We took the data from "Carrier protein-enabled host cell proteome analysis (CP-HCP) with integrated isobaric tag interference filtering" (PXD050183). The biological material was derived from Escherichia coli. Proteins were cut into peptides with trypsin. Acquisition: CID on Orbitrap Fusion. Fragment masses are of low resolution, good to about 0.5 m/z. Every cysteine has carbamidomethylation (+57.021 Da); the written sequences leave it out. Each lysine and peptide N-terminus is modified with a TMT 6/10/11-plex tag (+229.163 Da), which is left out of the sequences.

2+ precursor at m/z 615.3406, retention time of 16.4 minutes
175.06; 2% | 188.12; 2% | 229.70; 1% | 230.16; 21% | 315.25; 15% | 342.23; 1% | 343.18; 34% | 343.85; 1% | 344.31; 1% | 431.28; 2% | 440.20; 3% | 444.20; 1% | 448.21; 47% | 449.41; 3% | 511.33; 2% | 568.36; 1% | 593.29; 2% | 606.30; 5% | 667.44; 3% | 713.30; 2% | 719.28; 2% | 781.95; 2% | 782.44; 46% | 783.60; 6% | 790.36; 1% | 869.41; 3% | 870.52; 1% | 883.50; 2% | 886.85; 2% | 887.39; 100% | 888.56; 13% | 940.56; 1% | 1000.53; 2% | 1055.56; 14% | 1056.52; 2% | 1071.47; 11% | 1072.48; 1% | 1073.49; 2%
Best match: IPAGVDTGDR
Match confidence: secure
Modifications: only the fixed ones | Explained intensity: 84% | Protein: Chaperone protein DnaJ (dnaJ, Q8XA65) | Protein positions: 216-225 | Residues whose order the peaks leave open: G4-V5
Fragment ions:
175.06; 2% y1 | 188.12; 2% n/a | 229.70; 1% n/a | 230.16; 21% n/a | 315.25; 15% a1 | 342.23; 1% n/a | 343.18; 34% b1 | 343.85; 1% n/a | 344.31; 1% n/a | 431.28; 2% n/a | 440.20; 3% b2 | 444.20; 1% n/a | 448.21; 47% y4 | 449.41; 3% y4 iso1 | 511.33; 2% b3 | 568.36; 1% n/a | 593.29; 2% n/a | 606.30; 5% precursor-H2O 2+ | 667.44; 3% b5 | 713.30; 2% n/a | 719.28; 2% n/a | 781.95; 2% n/a | 782.44; 46% b6 | 783.60; 6% b6 iso1 | 790.36; 1% n/a | 869.41; 3% y9-H2O | 870.52; 1% y9-H2O iso1 | 883.50; 2% b7 | 886.85; 2% n/a | 887.39; 100% y9 | 888.56; 13% y9 iso1 | 940.56; 1% b8 | 1000.53; 2% n/a | 1055.56; 14% b9 | 1056.52; 2% b9 iso1 | 1071.47; 11% n/a | 1072.48; 1% n/a | 1073.49; 2% n/a